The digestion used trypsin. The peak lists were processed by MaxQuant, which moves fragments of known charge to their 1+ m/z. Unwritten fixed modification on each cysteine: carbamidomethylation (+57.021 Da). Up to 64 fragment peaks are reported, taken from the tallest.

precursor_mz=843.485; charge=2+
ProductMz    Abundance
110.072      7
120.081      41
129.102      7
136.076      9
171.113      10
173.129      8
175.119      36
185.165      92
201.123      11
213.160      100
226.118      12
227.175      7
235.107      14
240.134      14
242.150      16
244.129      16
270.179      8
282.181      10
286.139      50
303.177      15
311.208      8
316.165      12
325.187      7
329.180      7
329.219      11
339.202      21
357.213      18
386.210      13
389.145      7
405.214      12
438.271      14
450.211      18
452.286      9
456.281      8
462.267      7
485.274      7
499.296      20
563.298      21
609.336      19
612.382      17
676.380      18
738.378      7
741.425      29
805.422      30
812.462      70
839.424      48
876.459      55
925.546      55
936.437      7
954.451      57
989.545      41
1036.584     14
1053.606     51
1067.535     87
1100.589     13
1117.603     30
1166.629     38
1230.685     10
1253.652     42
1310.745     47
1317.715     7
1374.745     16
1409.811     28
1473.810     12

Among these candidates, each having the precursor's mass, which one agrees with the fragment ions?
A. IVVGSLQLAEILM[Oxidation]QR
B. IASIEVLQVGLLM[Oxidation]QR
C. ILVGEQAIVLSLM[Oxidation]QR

The answer is A, IVVGSLQLAEILM[Oxidation]QR. The b and y ion matches total 15 for A, 5 for B and 5 for C.

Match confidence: 0.99
Assigned peaks: 175.119 -> y1, 185.165 -> a2, 213.160 -> b2, 226.118 -> int. VGS-H2O, 244.129 -> int. VGS, 303.177 -> y2, 329.180 -> int. SLQ, 357.213 -> int. VGSL, 438.271 -> b5-H2O, 450.211 -> y3, 456.281 -> b5, 499.296 -> y4-CH4SO, 563.298 -> y4, 612.382 -> y5-CH4SO, 676.380 -> y5, 741.425 -> y6-CH4SO, 805.422 -> y6, 812.462 -> y7-CH4SO, 876.459 -> y7, 925.546 -> y8-CH4SO, 989.545 -> y8, 1053.606 -> y9-CH4SO, 1117.603 -> y9, 1230.685 -> y10, 1310.745 -> y12-CH4SO, 1317.715 -> y11, 1374.745 -> y12, 1409.811 -> y13-CH4SO, 1473.810 -> y13